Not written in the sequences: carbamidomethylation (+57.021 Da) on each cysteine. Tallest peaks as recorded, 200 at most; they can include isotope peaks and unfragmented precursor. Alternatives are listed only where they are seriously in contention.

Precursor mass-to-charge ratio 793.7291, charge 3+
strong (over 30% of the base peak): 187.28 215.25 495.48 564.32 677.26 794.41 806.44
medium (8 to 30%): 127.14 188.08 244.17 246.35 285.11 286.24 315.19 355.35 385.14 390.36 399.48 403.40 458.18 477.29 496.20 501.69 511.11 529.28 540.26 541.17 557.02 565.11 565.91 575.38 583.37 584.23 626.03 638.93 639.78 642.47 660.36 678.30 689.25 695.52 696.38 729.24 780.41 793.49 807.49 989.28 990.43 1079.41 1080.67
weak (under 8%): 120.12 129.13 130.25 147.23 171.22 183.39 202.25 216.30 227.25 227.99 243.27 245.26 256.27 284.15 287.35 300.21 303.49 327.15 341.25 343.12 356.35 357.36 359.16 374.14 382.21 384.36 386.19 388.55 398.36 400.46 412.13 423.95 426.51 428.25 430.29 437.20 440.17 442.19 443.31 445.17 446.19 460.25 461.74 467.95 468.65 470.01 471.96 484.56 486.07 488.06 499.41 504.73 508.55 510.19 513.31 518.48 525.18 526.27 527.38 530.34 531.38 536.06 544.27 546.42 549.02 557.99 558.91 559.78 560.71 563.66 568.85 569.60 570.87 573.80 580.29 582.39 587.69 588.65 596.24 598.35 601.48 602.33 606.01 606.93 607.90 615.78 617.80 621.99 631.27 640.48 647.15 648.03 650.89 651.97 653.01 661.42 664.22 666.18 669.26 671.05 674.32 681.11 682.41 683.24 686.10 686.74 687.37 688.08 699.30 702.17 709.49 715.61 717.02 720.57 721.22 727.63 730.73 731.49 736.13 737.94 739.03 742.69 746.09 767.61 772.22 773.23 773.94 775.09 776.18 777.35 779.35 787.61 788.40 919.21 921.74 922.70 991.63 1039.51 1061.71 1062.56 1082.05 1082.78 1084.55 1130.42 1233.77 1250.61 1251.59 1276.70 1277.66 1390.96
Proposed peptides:
* DVAGDASESALLK[Carbamyl]CIELSSGSVK | good, 90%
Modifications: carbamylation on K13
Formula: C98H167N27O39S
Calculated mass: 2378.1635 Da
Error: +0.8 ppm
Intensity explained: 29%
Cleavages seen: 14 of 22
Source protein: Sodium/potassium-transporting ATPase subunit alpha-3 (Atp1a3, Q6PIC6)
Residues: 436-458
Order taken from the database: D1-V2, S7-L12, C14-I15, G20-S21
Peak identities: 147.23 is y1+; 246.35 is y2+; 390.36 is y4+; 477.29 is y5+; 564.32 is y6+; 677.26 is y7+; 806.44 is y8+; 1079.41 is y10+; 1250.61 is y11+; 626.03 is y11++; 215.25 is b2+; 286.24 is b3+; 343.12 is b4+; 458.18 is b5+; 529.28 is b6+; 660.36 is y7-NH3+; 187.28 is a2+; 315.19 is y3-H2O+ or a4+; 530.34 is b6+ 13C; 661.42 is y7-NH3+ 13C; 678.30 is y7+ 13C; 807.49 is y8+ 13C; 1251.59 is y11+ 13C

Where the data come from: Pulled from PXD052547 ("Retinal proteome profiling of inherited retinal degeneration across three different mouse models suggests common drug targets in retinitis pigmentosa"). Biological source: Mus musculus. Sample details: material: retina; genotype: RhoP23H/WT heterozygous; health: retinitis pigmentosa model (autosomal dominant). Digestion was done with trypsin. Acquired on Orbitrap Fusion Lumos with HCD. Low-resolution MS/MS; allow 0.5 m/z on fragment masses.